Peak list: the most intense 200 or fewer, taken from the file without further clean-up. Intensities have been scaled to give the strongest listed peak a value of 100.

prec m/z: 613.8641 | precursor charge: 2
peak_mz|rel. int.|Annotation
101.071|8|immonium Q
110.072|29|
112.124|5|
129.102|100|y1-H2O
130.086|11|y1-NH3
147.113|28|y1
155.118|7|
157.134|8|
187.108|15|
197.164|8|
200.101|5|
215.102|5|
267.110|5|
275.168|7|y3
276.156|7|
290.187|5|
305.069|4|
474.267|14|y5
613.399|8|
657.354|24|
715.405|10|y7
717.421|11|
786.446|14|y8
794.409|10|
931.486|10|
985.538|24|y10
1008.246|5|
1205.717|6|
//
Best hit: KLAQAIQAQGAK [99%]
Elemental formula: C53H95N17O16
Error: -0.5 ppm
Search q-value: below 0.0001
From protein: Probable NADH-dependent flavin oxidoreductase YqiG (yqiG, P54524)
Residues: 89-100
Species: Bacillus subtilis
Order not shown by the fragments: K1-L2, A3-Q4, I6-Q7, A8-Q9, G10-A11

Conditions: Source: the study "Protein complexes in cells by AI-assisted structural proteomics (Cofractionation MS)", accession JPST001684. The biological material was derived from Bacillus subtilis subsp. subtilis str. 168. The sample: strain: 168. The peptides come from proteins digested with trypsin. For these measurements the instrument was Q Exactive.